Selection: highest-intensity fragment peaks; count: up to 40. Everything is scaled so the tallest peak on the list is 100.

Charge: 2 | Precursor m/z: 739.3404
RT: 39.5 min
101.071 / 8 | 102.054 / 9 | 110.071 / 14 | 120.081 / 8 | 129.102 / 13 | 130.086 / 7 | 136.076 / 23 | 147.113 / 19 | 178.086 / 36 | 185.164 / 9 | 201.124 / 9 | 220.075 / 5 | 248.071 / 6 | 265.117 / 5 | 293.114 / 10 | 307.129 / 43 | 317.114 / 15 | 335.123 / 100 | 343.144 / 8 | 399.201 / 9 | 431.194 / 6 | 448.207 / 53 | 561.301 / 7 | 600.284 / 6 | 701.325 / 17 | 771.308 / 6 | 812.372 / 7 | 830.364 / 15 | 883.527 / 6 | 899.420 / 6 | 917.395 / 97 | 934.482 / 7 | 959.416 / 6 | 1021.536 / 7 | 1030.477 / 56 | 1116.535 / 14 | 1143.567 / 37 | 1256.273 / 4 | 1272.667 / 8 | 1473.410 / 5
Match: (ac)-YELISETGGSHDK
Match probability: 99%
Close rivals: none
Mods: acetylation on the N-terminus | Chemical formula: C63H96N16O25 | Calculated monoisotopic mass: 1476.6733 Da | Mass error: -4.7 ppm | Explained intensity: 81% | Bonds covered: 8 of 12 | Observed mass: 1476.666 Da
Peak assignments: y1 (147.113); y3 (399.201); y6 (600.284); y7 (701.325); y8 (830.364); y9 (917.395); y10 (1030.477); y11 (1143.567); b2 (335.123); b3 (448.207); b4 (561.301); y1-H2O (129.102); y1-NH3 (130.086); b2-H2O (317.114); a1 (178.086); a2 (307.129); internal-IS (201.124); immonium E (102.054); immonium H (110.071); immonium Y (136.076)

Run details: Sample from Homo sapiens. The peptides come from proteins digested with trypsin. The fragmentation method was HCD.